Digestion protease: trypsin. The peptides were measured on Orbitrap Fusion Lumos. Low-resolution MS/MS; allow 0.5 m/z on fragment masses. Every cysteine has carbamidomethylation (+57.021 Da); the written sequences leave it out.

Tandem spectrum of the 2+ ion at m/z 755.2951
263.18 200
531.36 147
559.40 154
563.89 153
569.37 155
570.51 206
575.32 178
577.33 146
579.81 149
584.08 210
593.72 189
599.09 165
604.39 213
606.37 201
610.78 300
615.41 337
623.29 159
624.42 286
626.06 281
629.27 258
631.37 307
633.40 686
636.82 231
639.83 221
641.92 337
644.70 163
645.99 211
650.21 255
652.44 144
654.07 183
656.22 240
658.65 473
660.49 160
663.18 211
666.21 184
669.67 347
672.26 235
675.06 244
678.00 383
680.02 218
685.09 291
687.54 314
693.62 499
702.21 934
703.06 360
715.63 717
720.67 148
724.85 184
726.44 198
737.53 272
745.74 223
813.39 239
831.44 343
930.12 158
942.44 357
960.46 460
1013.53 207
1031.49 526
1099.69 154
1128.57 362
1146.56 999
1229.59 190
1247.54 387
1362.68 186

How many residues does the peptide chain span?
Residue count: 13.

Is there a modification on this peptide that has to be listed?
No.

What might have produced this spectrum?
- EETRADEEADTDE [very strong]

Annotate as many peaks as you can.
263.18	y2
559.40	a5
569.37	b5-H2O
624.42	b11++
813.39	b7-H2O
831.44	b7
942.44	b8-H2O
960.46	b8
1013.53	b9-H2O
1031.49	b9
1146.56	b10
1229.59	b11-H2O
1247.54	b11
1362.68	b12

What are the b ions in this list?
b7, b8, b9, b10, b11 and b12.

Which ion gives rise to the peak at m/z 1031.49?
m/z: 1031.49 | Ion: b9 | Description: the first 9 residues (EETRADEEA), charge 1+